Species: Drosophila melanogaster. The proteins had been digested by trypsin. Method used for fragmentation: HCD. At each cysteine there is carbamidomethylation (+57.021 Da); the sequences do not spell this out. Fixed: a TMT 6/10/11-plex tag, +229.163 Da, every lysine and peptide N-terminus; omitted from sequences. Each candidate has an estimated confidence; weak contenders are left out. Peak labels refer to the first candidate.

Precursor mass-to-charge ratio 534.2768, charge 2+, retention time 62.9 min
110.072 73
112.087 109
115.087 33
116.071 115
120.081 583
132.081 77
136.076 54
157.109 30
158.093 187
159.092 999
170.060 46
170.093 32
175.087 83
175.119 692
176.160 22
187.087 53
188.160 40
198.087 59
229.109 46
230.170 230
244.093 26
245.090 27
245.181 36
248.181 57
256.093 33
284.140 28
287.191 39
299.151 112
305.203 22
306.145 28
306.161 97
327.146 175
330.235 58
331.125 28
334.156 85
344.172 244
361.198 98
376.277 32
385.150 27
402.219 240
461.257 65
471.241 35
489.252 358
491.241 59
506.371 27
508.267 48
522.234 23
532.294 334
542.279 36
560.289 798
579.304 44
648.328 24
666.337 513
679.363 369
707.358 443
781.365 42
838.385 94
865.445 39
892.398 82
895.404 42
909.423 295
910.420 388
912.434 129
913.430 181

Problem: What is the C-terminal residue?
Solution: R (arginine).

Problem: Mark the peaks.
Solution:
y1: 175.119
y2: 361.198
y3: 508.267
y4: 579.304
y5: 666.337
y6: 781.365
b1: 287.191
b2: 402.219
b3: 489.252
b4: 560.289
b5: 707.358
y1-H2O: 157.109
y1-NH3: 158.093
y2-NH3: 344.172
y3-NH3: 491.241
y5-H2O: 648.328
b3-H2O: 471.241
b4-H2O: 542.279
a3: 461.257
a4: 532.294
a5: 679.363
int. SAF: 306.145
int. FW-CO: 306.161
int. FW: 334.156
Imm-R-NH3: 112.087
Imm-F: 120.081
Imm-W: 159.092
intact tag: 230.170

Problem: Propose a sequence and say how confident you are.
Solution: GDSAFWR
Reliability: confident, 99%